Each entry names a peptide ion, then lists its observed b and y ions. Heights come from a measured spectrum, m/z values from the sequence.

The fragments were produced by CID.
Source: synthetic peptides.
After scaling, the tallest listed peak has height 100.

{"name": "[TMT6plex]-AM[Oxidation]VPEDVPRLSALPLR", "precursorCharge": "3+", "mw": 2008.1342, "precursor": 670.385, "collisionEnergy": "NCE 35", "msms": [[547.311, 6, "b3"], [561.361, 100, "y10^2"], [618.875, 15, "y11^2"], [620.831, 3, "b9^2"], [731.922, 3, "y13^2"], [769.493, 6, "y7"], [773.406, 6, "b5"], [781.457, 12, "y14^2"], [812.950, 12, "b13^2"], [888.433, 39, "b6"], [918.019, 15, "b15^2"]]}

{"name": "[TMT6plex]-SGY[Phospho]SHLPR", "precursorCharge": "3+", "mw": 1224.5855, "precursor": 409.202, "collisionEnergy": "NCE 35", "msms": [[175.119, 29, "y1"], [193.132, 2, "y3^2"], [261.661, 35, "y4^2"], [272.172, 100, "y2"], [305.177, 14, "y5^2"], [317.202, 7, "b1"], [374.224, 21, "b2"], [385.256, 95, "y3"], [421.176, 85, "b5^2"], [426.692, 6, "y6^2"], [455.203, 16, "y7^2"], [477.718, 22, "b6^2"], [522.315, 14, "y4"], [526.244, 9, "b7^2"], [609.347, 5, "y5"], [617.253, 10, "b3"], [704.285, 8, "b4"], [841.344, 3, "b5"]]}

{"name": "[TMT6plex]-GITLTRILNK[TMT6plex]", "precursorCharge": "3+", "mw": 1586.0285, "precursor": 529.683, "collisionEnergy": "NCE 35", "msms": [[287.192, 2, "b1"], [358.747, 2, "y4^2"], [376.276, 8, "y1"], [400.276, 3, "b2"], [436.282, 11, "b6^2"], [436.798, 6, "y5^2"], [487.321, 1, "y6^2"], [490.319, 16, "y2"], [492.824, 2, "b7^2"], [501.323, 6, "b3"], [543.863, 1, "y7^2"], [549.366, 2, "b8^2"], [594.387, 7, "y8^2"], [603.403, 13, "y3"], [606.387, 11, "b9^2"], [614.407, 11, "b4"], [650.929, 4, "y9^2"], [715.455, 100, "b5"], [716.487, 77, "y4"]]}

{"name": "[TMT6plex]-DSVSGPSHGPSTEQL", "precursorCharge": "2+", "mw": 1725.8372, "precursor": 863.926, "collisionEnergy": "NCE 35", "msms": [[345.197, 27, "b1"], [389.203, 3, "y3"], [432.229, 6, "b2"], [490.251, 4, "y4"], [498.751, 3, "b8^2"], [526.754, 3, "y10^2"], [527.262, 5, "b9^2"], [531.298, 17, "b3"], [555.265, 3, "y11^2"], [575.788, 4, "b10^2"], [577.283, 3, "y5"], [598.781, 3, "y12^2"], [618.330, 10, "b4"], [619.304, 9, "b11^2"], [648.315, 3, "y13^2"], [669.828, 12, "b12^2"], [674.336, 23, "y6"], [675.351, 19, "b5"], [691.831, 13, "y14^2"], [731.357, 34, "y7"], [734.349, 36, "b13^2"], [772.404, 9, "b6"], [798.379, 100, "b14^2"], [868.416, 3, "y8"], [955.448, 4, "y9"], [996.495, 47, "b8"], [1052.501, 5, "y10"], [1053.516, 23, "b9"], [1109.522, 8, "y11"], [1196.554, 9, "y12"], [1295.623, 3, "y13"], [1382.655, 21, "y14"], [1467.691, 1, "b13"]]}

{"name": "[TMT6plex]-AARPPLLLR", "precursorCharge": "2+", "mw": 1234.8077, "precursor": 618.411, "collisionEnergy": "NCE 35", "msms": [[175.119, 8, "y1"], [301.207, 12, "b1"], [372.244, 12, "b2"], [418.271, 4, "b6^2"], [468.311, 8, "y8^2"], [474.813, 16, "b7^2"], [514.371, 8, "y4"], [528.346, 64, "b3"], [531.355, 44, "b8^2"], [611.424, 16, "y5"], [708.477, 96, "y6"], [722.451, 8, "b5"], [835.535, 8, "b6"], [948.619, 12, "b7"], [1061.703, 100, "b8"]]}

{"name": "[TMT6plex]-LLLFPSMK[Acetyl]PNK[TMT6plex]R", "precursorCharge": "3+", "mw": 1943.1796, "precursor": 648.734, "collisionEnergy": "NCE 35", "msms": [[266.692, 3, "y2^2"], [343.254, 34, "b1"], [372.240, 12, "y4^2"], [456.338, 31, "b2"], [457.293, 14, "y5^2"], [522.813, 18, "y6^2"], [532.377, 4, "y2"], [566.329, 7, "y7^2"], [569.422, 57, "b3"], [601.364, 4, "b8^2"], [614.855, 100, "y8^2"], [688.390, 64, "y9^2"], [706.912, 4, "b10^2"], [716.491, 50, "b4"], [743.473, 32, "y4"], [744.932, 39, "y10^2"], [801.474, 80, "y11^2"], [813.544, 7, "b5"], [885.541, 32, "b11^2"], [900.576, 11, "b6"], [913.578, 8, "y5"], [1031.616, 6, "b7"], [1044.619, 5, "y6"], [1131.651, 4, "y7"], [1201.722, 5, "b8"], [1228.703, 26, "y8"], [1375.772, 3, "y9"], [1488.856, 1, "y10"]]}

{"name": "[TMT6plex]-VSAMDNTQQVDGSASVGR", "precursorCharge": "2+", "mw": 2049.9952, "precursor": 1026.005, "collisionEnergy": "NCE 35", "msms": [[329.239, 9, "b1"], [331.209, 2, "y3"], [416.271, 5, "b2"], [418.241, 1, "y4"], [487.308, 7, "b3"], [488.246, 4, "y10^2"], [489.278, 4, "y5"], [618.348, 10, "b4"], [633.331, 100, "y7"], [733.375, 55, "b5"], [748.358, 10, "y8"], [782.855, 1, "y15^2"], [847.418, 19, "b6"], [948.466, 7, "b7"], [975.485, 5, "y10"], [1076.524, 8, "b8"], [1103.544, 4, "y11"], [1204.583, 13, "b9"], [1303.651, 12, "b10"], [1318.635, 43, "y13"], [1418.678, 84, "b11"], [1433.661, 5, "y14"], [1475.700, 4, "b12"], [1562.732, 4, "b13"], [1564.702, 3, "y15"], [1633.769, 2, "b14"], [1635.739, 4, "y16"], [1722.771, 9, "y17"], [1819.869, 1, "b16"], [1876.891, 1, "b17"]]}

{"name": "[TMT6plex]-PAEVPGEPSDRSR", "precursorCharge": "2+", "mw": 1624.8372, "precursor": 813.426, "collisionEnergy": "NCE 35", "msms": [[262.151, 10, "y2"], [359.186, 2, "y6^2"], [398.260, 7, "b2"], [418.252, 30, "y3"], [500.744, 1, "y9^2"], [527.303, 67, "b3"], [533.279, 2, "y4"], [550.278, 4, "y10^2"], [626.371, 61, "b4"], [682.854, 9, "b11^2"], [717.364, 40, "y6"], [723.424, 5, "b5"], [726.370, 43, "b12^2"], [780.445, 100, "b6"], [903.428, 2, "y8"], [909.488, 61, "b7"], [1000.481, 20, "y9"], [1099.549, 20, "y10"], [1208.600, 51, "b10"], [1228.592, 2, "y11"], [1299.629, 2, "y12"], [1364.701, 4, "b11"], [1451.733, 9, "b12"]]}